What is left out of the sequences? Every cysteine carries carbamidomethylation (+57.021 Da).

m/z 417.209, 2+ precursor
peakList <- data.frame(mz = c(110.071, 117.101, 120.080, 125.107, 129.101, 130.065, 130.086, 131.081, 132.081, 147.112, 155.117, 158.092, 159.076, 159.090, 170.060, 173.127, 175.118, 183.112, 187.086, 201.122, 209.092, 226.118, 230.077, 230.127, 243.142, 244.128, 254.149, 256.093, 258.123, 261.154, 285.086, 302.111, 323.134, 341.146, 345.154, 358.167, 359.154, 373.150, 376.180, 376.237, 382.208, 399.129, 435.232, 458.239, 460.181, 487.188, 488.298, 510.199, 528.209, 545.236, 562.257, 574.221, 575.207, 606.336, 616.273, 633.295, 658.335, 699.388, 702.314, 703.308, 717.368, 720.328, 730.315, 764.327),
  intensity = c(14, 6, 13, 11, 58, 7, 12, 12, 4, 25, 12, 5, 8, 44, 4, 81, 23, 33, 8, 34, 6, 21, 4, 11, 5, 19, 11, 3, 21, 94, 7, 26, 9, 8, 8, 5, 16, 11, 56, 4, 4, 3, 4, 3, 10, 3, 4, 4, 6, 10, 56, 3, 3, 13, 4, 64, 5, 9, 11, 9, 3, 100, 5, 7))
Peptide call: LSAWDNK
Confidence: very high
PTMs: none; Cleavages seen: 6 of 6
What each peak is: [(147.11, "y1 +K"), (261.15, "y2 +N"), (376.18, "y3 +D"), (562.26, "y4 +W"), (633.30, "y5 +A"), (720.33, "y6 +S"), (201.12, "b2 +LS"), (458.24, "b4 +AW"), (129.10, "y1-H2O"), (130.09, "y1-NH3"), (243.14, "y2-H2O"), (244.13, "y2-NH3"), (358.17, "y3-H2O"), (359.15, "y3-NH3"), (545.24, "y4-NH3"), (616.27, "y5-NH3"), (702.31, "y6-H2O"), (183.11, "b2-H2O"), (254.15, "b3-H2O"), (173.13, "a2"), (131.08, "int(SA-CO)"), (159.08, "int(SA)"), (230.08, "int(DN)"), (230.13, "int(AW-CO)"), (258.12, "int(AW)"), (302.11, "int(WD)"), (345.15, "int(SAW)"), (373.15, "int(AWD)"), (460.18, "int(SAWD)"), (487.19, "int(AWDN)"), (159.09, "imm W")]

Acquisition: The peptides result from digestion with trypsin. Fragmentation by HCD; spectra measured on Orbitrap Exploris 480.